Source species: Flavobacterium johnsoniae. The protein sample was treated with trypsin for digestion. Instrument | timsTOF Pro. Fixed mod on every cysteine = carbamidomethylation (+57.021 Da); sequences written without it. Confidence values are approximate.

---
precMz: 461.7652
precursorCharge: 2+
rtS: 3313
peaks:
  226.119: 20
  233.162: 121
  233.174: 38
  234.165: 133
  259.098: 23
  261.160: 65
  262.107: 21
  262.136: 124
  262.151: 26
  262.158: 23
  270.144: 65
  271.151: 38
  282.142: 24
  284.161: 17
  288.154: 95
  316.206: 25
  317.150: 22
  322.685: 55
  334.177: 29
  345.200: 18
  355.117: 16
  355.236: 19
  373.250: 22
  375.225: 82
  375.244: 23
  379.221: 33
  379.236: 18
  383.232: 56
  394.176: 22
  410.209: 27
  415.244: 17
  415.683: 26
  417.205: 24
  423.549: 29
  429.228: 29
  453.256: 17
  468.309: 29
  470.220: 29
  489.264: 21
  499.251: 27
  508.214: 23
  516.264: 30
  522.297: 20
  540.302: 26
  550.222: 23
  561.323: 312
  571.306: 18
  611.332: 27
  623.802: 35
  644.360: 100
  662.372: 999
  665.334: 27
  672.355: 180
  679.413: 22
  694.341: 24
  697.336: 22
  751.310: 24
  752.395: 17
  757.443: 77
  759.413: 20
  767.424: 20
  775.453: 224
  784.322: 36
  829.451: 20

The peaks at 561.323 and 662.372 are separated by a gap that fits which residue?
Observed 101.049, residue mass 101.048, matched to threonine (T).

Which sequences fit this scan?
FLTVSLDK
Certainty: 0.98

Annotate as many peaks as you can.
662.372 -> y6, 561.323 -> y5, 775.453 -> y7, 262.136 -> y2, 233.162 -> a2, 644.360 -> y6-H2O, 288.154 -> int(TVS), 375.225 -> y3, 757.443 -> y7-H2O, 261.160 -> b2, 270.144 -> int(TVS-H2O), 322.685 -> y6-H2O++, 379.221 -> y7-H2O++, 453.256 -> prec-NH3++

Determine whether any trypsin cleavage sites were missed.
No missed sites.

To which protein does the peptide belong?
Small ribosomal subunit protein bS6 (rpsF, A5FE77), residues 88 to 95.

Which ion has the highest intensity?
m/z 662.372, ion y6, the last 6 residues (TVSLDK), charge 1+.